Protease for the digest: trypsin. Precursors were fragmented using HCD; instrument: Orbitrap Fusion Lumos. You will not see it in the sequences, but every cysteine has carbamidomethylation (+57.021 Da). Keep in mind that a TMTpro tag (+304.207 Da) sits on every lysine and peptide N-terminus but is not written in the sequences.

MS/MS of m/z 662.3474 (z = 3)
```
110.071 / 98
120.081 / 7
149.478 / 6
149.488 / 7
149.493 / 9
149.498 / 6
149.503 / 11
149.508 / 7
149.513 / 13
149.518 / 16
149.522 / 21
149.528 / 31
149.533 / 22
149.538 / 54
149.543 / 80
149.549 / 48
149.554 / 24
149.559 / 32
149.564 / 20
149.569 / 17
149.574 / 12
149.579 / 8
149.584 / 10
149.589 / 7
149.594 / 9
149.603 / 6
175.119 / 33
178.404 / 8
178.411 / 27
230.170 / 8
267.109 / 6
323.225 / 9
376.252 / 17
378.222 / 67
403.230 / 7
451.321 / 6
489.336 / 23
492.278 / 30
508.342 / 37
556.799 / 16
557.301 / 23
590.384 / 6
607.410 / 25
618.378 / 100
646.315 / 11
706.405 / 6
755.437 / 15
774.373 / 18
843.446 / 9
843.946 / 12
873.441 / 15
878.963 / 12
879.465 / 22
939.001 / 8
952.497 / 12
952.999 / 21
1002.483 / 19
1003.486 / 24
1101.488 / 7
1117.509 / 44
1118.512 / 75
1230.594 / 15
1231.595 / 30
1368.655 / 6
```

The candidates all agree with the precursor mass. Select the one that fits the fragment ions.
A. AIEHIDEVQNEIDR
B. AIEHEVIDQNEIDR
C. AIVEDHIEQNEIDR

Option A, AIEHIDEVQNEIDR. Tally of matched b and y ions: 15 for A, 12 for B and 6 for C.

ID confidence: high
Assignments:
y1	175.119
y3	403.230
y5	646.315
y6	774.373
y7	873.441
y8	1002.483
y9	1117.509
y10	1230.594
b1	376.252
b2	489.336
b3	618.378
b4	755.437
b4^2+	378.222
b6^2+	492.278
b7^2+	556.799
a3	590.384
Imm-H	110.071